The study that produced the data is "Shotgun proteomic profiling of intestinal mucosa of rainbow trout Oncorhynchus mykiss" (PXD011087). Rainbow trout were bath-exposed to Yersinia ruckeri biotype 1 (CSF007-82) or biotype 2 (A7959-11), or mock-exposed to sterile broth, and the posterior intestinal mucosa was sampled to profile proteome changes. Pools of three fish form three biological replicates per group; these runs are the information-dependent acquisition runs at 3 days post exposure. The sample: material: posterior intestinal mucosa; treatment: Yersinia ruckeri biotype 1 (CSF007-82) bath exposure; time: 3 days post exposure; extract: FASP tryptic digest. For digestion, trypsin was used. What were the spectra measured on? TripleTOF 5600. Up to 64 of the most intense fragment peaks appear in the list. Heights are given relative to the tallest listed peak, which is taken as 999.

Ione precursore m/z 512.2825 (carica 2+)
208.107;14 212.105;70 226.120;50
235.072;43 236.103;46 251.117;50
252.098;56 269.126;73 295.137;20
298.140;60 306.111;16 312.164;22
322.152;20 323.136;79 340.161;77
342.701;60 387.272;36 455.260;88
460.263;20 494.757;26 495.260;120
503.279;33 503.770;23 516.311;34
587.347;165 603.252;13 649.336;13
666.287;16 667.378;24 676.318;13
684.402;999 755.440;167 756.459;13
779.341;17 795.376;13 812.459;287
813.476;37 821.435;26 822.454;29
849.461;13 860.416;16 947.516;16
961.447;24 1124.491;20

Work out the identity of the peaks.
y_3 +IVR	387.272
y_4 +E	516.311
y_5 +A	587.347
y_6 +P	684.402
y_6^2	342.701
y_7 +A	755.440
y_8 +G	812.459
y_9^2 +P	455.260
b_2 +NP	212.105
b_3 +G	269.126
b_4 +A	340.161
b_9	849.461
y_6-17	667.378
b_3-18	251.117
b_3-17	252.098
b_4-18	322.152
b_4-17	323.136
a_4	312.164
prec-18^2	503.279
prec-17^2	503.770
internal PGA	226.120
internal PAE	298.140

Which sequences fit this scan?
NPGAPAEIVR
Probability: 0.99

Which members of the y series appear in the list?
y3, y4, y5, y6, y7, y8 and y9.

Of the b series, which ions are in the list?
b2, b3, b4 and b9.